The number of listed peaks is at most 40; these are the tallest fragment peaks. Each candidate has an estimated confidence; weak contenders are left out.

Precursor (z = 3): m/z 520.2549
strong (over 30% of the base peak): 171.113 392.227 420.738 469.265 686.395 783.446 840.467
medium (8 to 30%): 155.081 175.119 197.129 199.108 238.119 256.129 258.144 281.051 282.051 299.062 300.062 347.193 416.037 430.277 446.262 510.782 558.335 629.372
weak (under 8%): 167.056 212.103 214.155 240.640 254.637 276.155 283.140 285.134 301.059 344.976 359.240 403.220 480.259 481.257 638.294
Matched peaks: {"y_2 +EK": 276.16, "y_3 +A": 347.19, "y_4 +V": 446.26, "y_2-H2O": 258.14, "b_4-H2O++": 254.64, "b_5-NH3": 638.29, "a_2": 214.16}
Peptide: QIFHESNEQVAEK (90%)
Calculated mass: 1557.7423 Da | Precursor error: +0.3 ppm | Share of listed intensity explained: 8% | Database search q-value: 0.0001 | Source protein: Triosephosphate isomerase (TPI, O02611) | Location: 107-119 | Organism: Entamoeba histolytica | Precursor neutral mass: 1557.743 Da | Order not fixed by the main ion series: Q1-Q9, E12-K13

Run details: The biological material was derived from Entamoeba histolytica HM-1:IMSS. Proteins were proteolysed with trypsin. Instrument: Orbitrap Fusion Lumos.